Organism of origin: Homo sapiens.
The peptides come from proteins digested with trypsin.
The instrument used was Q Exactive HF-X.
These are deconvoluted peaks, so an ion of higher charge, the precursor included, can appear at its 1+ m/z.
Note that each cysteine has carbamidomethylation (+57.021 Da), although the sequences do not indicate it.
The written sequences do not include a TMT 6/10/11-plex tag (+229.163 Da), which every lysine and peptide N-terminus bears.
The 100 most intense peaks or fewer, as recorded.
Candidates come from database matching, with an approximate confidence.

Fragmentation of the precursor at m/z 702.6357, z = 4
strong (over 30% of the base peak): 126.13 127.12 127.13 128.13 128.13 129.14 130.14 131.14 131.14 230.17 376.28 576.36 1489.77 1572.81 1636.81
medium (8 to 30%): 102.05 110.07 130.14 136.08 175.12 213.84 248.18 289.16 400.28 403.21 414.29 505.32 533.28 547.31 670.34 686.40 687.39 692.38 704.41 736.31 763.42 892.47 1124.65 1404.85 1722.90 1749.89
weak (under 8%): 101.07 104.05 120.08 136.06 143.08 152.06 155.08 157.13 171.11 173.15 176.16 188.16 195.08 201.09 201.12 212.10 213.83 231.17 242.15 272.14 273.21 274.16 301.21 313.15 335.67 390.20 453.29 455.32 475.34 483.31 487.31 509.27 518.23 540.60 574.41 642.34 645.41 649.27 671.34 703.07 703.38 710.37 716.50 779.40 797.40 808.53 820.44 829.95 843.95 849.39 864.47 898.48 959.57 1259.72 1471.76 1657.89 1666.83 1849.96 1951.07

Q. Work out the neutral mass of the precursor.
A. The value is 2806.514 Da, the product of (m/z − 1.00728) and 4.

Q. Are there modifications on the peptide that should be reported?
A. Yes, this peptide carries oxidation on M10.

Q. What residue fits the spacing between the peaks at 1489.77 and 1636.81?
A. Measured gap 147.04 versus residue mass 147.04: a match to methionine (M) with oxidation.

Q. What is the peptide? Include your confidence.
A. STDHPKYSDM[Oxidation]IVAAIQAEK
Probability: 0.99

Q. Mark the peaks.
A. 101.07 -> Imm-Q; 102.05 -> Imm-E; 104.05 -> Imm-M; 110.07 -> Imm-H; 126.13 -> reporter; 127.12 -> reporter; 127.13 -> reporter; 128.13 -> reporter; 128.13 -> reporter; 129.14 -> reporter; 130.14 -> reporter; 130.14 -> reporter; 131.14 -> reporter; 131.14 -> reporter; 136.08 -> Imm-Y; 143.08 -> internal-AA; 171.11 -> internal-VA; 201.09 -> internal-AE; 230.17 -> whole tag; 231.17 -> whole tag 13C; 242.15 -> internal-IQ; 335.67 -> b4 2+; 376.28 -> y1; 455.32 -> internal-PK; 487.31 -> y2-H2O; 505.32 -> y2; 533.28 -> b3; 576.36 -> y3; 642.34 -> a4; 670.34 -> b4; 671.34 -> b4 13C; 686.40 -> y4-H2O; 687.39 -> y4-NH3; 704.41 -> y4; 820.44 -> internal-PKYSD; 959.57 -> y7; 1124.65 -> b6; 1471.76 -> b9-H2O; 1489.77 -> b9; 1572.81 -> b10-CH4SO; 1636.81 -> b10; 1749.89 -> b11